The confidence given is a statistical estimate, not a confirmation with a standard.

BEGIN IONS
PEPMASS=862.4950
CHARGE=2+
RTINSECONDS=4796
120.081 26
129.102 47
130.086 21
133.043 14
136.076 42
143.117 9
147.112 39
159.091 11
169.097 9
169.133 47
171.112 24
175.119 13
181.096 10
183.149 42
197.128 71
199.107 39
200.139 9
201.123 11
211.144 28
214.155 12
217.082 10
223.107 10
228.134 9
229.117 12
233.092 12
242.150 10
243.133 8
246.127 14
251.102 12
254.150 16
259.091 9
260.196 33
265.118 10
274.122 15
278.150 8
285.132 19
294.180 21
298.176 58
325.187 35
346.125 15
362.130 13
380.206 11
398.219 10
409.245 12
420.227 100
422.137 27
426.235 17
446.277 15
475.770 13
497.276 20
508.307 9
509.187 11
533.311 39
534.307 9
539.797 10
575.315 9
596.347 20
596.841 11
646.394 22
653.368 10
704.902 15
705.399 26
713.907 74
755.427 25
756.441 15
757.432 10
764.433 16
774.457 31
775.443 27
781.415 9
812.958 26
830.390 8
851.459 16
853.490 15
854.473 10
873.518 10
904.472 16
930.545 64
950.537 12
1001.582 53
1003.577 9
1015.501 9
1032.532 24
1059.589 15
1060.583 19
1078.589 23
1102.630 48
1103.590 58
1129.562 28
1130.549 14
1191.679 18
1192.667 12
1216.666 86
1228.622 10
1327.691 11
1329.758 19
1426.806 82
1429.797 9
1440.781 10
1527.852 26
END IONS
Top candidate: VPTPLNTAGVQLIC(cam)LK
ID confidence: 0.99
Mods: carbamidomethylation on C14; Molecular formula: C77H134N20O22S; Mass error: +3.0 ppm; Intensity explained: 66%; Backbone bonds with an ion: 15 of 15; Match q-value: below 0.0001; From protein: MHD domain-containing protein (100114041, A0A7M7QWJ2); Position in protein: 332-347; Taxon: Nasonia vitripennis; Neutral mass: 1722.975 Da
Explained peaks: [(129.102, "y1-H2O"), (130.086, "y1-NH3"), (133.043, "C(cam) immonium"), (147.112, "y1"), (169.133, "a2"), (171.112, "int. PT-CO"), (181.096, "int. PT-H2O"), (183.149, "int. PL-CO"), (197.128, "b2"), (199.107, "int. PT"), (200.139, "int. LN-CO"), (211.144, "int. PL"), (214.155, "int. QL-CO"), (228.134, "int. LN"), (242.150, "int. QL"), (246.127, "int. IC(cam)-CO"), (260.196, "y2"), (274.122, "int. IC(cam)"), (298.176, "b3"), (325.187, "int. PLN"), (409.245, "int. PTPL"), (420.227, "y3"), (426.235, "int. TPLN"), (508.307, "b5"), (533.311, "y4"), (646.394, "y5"), (704.902, "y13-H2O 2+"), (705.399, "b7-H2O"), (713.907, "y13 2+"), (755.427, "y14-H2O 2+"), (757.432, "y6-NH3"), (764.433, "y14 2+"), (774.457, "y6"), (812.958, "y15 2+"), (851.459, "b9"), (853.490, "prec-H2O 2+"), (873.518, "y7"), (930.545, "y8"), (950.537, "b10"), (1001.582, "y9"), (1060.583, "b11-H2O"), (1078.589, "b11"), (1102.630, "y10"), (1191.679, "b12"), (1216.666, "y11"), (1329.758, "y12"), (1426.806, "y13"), (1527.852, "y14")]
Apparently also in the isolation window: YSEELAQESLEWIK (2+), giving b2 251.102, y3 446.277, b4 509.187, y4 575.315, y7 904.472, y8 1032.532

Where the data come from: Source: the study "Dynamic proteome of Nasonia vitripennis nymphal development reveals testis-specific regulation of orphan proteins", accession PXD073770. This sample is of Nasonia vitripennis origin. Digestion protease: trypsin. Mass spectrometer: Q Exactive HF.